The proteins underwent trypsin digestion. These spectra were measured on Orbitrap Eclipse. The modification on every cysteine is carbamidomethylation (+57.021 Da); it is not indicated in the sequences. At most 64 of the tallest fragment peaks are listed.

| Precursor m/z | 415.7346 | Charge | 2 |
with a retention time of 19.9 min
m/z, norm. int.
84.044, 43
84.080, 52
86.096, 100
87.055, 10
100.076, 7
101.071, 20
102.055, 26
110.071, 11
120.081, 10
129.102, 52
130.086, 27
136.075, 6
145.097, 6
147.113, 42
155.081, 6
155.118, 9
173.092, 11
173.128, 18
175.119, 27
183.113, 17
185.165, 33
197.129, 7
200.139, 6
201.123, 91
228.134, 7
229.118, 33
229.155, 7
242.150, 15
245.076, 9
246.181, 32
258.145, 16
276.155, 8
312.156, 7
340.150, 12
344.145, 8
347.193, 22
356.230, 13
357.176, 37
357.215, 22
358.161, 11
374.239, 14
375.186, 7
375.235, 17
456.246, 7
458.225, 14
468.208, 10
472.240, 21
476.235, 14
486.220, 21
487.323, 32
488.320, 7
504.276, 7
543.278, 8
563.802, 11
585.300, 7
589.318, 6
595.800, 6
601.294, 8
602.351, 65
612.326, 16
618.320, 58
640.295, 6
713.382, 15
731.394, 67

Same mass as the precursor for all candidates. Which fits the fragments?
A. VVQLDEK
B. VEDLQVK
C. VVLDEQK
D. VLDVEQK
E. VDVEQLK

Choice B, VEDLQVK.

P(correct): 0.99
Labelled peaks: 84.044: E-H2O immonium, 84.080: K-NH3 immonium, 86.096: L/I immonium, 101.071: Q immonium, 102.055: E immonium, 129.102: y1-H2O, 130.086: y1-NH3, 147.113: y1, 200.139: int. QV-CO, 201.123: a2, 228.134: int. QV, 229.118: b2, 229.155: y2-NH3, 242.150: int. LQ, 245.076: int. ED, 246.181: y2, 340.150: int. EDL-H2O, 344.145: b3, 356.230: y3-H2O, 357.176: int. DLQ, 357.215: y3-NH3, 358.161: int. EDL, 374.239: y3, 486.220: int. EDLQ, 487.323: y4, 602.351: y5, 713.382: y6-H2O, 731.394: y6
Looks chimeric with: VINESLR (2+), giving 175.119: y1, 375.235: y3, 456.246: b4, 504.276: y4, 543.278: b5, 618.320: y5